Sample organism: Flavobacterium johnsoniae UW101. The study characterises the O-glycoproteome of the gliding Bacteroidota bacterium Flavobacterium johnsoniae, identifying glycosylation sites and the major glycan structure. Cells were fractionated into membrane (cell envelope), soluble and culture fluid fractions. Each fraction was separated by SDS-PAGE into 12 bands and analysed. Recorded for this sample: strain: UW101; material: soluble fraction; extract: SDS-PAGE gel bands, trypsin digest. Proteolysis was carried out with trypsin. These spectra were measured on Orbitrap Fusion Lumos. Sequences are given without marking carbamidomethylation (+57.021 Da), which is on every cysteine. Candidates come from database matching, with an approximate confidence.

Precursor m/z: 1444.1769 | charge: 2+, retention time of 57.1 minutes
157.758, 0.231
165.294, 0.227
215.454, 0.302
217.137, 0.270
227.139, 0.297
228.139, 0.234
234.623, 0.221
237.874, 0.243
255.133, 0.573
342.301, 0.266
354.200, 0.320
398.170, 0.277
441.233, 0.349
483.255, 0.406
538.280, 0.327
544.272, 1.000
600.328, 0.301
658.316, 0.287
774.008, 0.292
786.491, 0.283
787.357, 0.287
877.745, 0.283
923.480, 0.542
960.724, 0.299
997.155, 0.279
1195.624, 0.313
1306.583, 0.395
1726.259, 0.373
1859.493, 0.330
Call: (+26.02)-EVVSPVSQAVGEMLENYLEENPNDAK
Reliability: 40%
Ion assignments:
544.272	y5
658.316	y6 +N
787.357	y7 +E
1306.583	y11
255.133	b2 +(+26.02)-EV
354.200	b3 +V
441.233	b4 +S
538.280	b5 +P
923.480	b9
227.139	a2
483.255	internal PVSQA